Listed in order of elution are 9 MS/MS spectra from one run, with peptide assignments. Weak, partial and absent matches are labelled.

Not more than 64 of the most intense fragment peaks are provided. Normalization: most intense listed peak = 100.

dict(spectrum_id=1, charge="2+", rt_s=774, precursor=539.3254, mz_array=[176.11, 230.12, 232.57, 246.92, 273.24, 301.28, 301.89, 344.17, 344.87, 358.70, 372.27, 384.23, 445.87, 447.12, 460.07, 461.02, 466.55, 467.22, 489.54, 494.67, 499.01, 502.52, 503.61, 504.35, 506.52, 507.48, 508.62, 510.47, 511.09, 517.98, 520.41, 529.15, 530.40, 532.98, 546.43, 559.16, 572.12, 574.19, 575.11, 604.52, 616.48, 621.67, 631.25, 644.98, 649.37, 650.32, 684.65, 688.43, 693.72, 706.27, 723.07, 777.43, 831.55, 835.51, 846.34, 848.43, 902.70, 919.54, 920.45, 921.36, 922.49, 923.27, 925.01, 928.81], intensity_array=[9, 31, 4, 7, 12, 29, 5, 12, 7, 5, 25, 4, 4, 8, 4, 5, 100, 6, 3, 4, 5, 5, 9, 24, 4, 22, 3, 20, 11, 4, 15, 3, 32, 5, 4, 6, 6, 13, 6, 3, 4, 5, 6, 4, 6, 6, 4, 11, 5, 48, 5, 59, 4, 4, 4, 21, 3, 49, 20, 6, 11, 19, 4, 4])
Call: none found

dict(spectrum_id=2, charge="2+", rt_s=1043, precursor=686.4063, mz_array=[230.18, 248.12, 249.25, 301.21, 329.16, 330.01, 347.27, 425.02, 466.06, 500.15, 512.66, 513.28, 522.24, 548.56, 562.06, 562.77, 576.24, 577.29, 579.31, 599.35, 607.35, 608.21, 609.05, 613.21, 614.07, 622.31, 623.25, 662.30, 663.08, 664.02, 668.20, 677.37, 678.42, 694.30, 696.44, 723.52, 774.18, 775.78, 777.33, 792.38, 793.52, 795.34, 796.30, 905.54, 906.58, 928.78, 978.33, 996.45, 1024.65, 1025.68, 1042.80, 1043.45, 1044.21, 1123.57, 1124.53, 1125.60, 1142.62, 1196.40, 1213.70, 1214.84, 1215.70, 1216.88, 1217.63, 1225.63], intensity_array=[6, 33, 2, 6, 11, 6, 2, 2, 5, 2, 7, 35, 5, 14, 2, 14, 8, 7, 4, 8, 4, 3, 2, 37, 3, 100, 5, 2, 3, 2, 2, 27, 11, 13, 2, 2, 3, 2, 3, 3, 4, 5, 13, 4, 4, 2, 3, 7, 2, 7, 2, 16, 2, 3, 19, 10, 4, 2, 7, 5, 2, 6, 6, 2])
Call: [TMT6plex]-VFTTNFGK[TMT6plex]
ID confidence: 50%
Could also be: -
Explained peaks: 694.30 -> y4, 795.34 -> y5, 1043.45 -> y7, 522.24 -> y7^2+, 329.16 -> b1, 577.29 -> b3, 792.38 -> b5, 996.45 -> b7, 777.33 -> y5-H2O, 513.28 -> y7-H2O^2+, 301.21 -> a1, 677.37 -> parent-H2O^2+

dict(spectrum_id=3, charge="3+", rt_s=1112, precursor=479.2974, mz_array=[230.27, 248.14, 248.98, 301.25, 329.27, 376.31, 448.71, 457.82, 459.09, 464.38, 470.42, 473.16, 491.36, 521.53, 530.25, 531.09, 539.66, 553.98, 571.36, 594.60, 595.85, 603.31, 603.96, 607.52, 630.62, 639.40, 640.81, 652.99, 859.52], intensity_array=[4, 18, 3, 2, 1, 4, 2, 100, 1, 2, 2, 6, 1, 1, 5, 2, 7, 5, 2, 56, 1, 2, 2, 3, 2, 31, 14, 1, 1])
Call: unidentified

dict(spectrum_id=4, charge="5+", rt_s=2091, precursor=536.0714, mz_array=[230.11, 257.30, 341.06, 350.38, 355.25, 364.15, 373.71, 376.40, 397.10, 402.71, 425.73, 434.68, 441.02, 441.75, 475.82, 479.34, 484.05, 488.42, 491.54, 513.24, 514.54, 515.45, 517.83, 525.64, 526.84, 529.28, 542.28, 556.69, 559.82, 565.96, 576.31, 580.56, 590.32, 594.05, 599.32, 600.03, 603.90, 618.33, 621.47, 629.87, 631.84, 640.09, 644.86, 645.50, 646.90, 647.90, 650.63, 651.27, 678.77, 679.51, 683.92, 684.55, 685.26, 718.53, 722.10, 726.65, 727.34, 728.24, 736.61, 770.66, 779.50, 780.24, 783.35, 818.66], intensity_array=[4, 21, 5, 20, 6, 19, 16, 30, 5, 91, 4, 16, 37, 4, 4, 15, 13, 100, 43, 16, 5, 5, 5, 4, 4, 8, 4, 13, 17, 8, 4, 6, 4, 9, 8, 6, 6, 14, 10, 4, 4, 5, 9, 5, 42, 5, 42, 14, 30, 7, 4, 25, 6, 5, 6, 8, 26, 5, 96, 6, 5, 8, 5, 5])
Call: [TMT6plex]-LC[Carbamidomethyl]SHPGC[Carbamidomethyl]AEDDSHIELLHK[TMT6plex]
ID confidence: 98%
Could also be: -
Modifications: a TMT 6/10/11-plex tag on the N-terminus, carbamidomethylation on C2, carbamidomethylation on C7 and a TMT 6/10/11-plex tag on K19
Cleavages seen: 12 of 18
Explained peaks: 376.40 -> y1, 513.24 -> y2, 257.30 -> y2^2+, 491.54 -> y6^2+, 559.82 -> y7^2+, 718.53 -> y10^2+, 479.34 -> y10^3+, 650.63 -> y15^3+, 590.32 -> b3, 727.34 -> b4, 364.15 -> b4^2+, 556.69 -> b8^2+, 621.47 -> b9^2+, 678.77 -> b10^2+, 736.61 -> b11^2+, 780.24 -> b12^2+, 646.90 -> b15^3+, 684.55 -> b16^3+, 441.02 -> y9^3+ or b6^2+, 728.24 -> b4 isotope

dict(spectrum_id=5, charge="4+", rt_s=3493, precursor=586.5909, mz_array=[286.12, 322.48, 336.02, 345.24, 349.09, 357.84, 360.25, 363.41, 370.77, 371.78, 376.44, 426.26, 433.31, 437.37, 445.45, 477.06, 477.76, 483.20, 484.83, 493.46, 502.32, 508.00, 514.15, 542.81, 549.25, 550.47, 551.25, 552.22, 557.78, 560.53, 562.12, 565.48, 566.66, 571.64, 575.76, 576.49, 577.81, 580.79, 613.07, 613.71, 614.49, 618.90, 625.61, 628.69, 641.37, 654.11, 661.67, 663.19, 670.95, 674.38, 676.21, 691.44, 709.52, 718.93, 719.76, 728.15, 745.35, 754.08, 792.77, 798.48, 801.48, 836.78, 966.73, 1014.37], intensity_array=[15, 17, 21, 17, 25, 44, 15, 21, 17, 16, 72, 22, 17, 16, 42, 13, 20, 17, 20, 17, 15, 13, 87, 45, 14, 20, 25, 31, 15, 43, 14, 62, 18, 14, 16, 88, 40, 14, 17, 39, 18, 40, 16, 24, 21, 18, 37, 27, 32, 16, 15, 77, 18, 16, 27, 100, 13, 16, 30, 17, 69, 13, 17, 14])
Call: not identified

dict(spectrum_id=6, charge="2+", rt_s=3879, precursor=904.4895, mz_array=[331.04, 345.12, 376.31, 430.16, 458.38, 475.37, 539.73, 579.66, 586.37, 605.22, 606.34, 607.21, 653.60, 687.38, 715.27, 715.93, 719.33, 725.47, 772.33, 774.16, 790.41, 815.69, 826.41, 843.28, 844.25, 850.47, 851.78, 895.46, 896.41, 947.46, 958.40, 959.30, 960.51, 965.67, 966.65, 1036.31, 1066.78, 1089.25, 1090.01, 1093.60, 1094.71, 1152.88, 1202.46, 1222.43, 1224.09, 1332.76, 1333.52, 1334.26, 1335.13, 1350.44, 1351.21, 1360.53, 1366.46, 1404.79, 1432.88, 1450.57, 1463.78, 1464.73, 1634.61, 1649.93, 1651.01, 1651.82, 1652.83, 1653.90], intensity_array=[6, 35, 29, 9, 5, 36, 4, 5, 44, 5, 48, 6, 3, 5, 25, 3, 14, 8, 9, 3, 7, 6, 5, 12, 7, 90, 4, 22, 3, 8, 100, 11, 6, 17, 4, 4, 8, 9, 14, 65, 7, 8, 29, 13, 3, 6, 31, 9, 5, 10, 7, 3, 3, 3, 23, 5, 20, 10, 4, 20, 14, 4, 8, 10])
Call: not identified

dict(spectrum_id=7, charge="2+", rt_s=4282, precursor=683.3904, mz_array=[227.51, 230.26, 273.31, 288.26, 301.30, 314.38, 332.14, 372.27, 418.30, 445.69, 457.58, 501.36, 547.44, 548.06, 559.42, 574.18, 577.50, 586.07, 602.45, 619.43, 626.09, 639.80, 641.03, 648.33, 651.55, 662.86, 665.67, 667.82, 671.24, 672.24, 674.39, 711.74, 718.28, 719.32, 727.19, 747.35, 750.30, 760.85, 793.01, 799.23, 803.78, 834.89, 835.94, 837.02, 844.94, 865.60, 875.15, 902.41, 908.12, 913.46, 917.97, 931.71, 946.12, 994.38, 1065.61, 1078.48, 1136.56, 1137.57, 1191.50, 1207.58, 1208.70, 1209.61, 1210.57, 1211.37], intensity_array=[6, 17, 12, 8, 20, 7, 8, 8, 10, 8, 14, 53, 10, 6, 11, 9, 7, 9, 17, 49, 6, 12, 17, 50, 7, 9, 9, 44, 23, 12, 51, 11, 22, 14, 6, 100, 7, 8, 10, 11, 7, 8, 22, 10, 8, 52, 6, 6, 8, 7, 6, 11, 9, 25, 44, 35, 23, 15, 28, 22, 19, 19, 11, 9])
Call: unidentified

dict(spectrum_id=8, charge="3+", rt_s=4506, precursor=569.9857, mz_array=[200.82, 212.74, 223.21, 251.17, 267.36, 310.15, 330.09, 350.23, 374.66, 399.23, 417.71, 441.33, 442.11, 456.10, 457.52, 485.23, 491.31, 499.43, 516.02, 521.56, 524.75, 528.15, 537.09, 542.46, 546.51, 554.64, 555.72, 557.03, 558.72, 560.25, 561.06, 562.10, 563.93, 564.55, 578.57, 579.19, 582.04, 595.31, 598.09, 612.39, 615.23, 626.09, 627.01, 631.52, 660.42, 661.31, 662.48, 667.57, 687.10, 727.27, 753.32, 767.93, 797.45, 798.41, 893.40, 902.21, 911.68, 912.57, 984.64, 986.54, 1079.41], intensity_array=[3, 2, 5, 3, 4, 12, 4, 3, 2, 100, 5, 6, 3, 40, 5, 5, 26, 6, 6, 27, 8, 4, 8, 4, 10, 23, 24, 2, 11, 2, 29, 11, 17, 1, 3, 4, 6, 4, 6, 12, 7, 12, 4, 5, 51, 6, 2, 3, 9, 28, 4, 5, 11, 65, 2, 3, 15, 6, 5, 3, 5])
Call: [TMT6plex]-SLMVHIAEIYFR
ID confidence: 95%
Could also be: -
Modifications: a TMT 6/10/11-plex tag on the N-terminus
Cleavages seen: 6 of 11
Explained peaks: 485.23 -> y3, 727.27 -> y5, 798.41 -> y6, 911.68 -> y7, 524.75 -> y8^2+, 660.42 -> b4, 797.45 -> b5, 399.23 -> b5^2+, 491.31 -> b7^2+, 555.72 -> b8^2+, 612.39 -> b9^2+, 456.10 -> b6^2+ or y7^2+, 563.93 -> parent-H2O^3+, 661.31 -> b4 isotope, 912.57 -> y7 isotope

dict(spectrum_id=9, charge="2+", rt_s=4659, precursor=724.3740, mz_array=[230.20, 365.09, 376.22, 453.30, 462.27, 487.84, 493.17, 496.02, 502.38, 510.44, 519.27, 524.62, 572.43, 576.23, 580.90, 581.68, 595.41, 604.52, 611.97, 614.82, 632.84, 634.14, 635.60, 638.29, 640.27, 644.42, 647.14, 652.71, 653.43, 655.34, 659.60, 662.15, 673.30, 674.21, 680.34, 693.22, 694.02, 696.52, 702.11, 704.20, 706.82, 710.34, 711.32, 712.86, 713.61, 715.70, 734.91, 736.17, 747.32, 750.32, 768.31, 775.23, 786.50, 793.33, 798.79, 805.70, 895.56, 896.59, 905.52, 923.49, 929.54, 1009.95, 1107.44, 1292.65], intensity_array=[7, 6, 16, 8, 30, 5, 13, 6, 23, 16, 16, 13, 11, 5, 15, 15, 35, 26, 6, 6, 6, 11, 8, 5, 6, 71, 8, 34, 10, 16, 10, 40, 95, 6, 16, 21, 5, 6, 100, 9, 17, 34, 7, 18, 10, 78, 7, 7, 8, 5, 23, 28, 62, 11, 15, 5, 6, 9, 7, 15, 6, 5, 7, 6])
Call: unidentified

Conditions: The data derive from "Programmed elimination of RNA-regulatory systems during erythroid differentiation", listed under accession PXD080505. Species in the dataset: Homo sapiens and Mus musculus. Sample conditions: material: sorted blood reticulocytes; method: TMT multiplexed, SPS-MS3 with FAIMS; fraction: BPRP fraction 02. Digest: trypsin. Acquired with CID fragmentation. Fragment tolerance: 0.5 m/z.